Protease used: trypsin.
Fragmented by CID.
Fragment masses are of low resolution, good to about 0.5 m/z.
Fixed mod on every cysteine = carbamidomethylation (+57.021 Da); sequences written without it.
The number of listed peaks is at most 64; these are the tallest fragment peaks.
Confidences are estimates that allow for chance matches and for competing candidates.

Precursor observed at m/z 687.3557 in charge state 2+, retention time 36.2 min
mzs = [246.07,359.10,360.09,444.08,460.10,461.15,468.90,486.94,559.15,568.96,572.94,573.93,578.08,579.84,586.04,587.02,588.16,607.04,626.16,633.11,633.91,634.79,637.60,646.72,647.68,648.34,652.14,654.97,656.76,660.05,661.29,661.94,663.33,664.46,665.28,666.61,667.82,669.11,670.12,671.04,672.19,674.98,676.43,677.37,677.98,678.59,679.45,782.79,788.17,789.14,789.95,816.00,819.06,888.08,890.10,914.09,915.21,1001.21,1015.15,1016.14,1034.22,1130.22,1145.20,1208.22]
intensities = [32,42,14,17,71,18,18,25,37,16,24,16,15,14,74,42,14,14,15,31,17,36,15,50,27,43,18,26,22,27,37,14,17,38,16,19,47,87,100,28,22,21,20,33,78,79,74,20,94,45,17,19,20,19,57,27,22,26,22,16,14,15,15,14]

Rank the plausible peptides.
DQENVTQVTIAR - 99%

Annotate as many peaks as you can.
y2: 246.07
y3: 359.10
y4: 460.10
y5: 559.15
y7: 788.17
y8(2+): 444.08
b4: 486.94
b5: 586.04
b9: 1015.15
b4-H2O: 468.90
b5-NH3: 568.96
b6-H2O: 669.11
p-H2O(2+): 677.98
y3 isotope: 360.09
y4 isotope: 461.15
y7 isotope: 789.14
b9 isotope: 1016.14

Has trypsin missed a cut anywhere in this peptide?
No missed sites.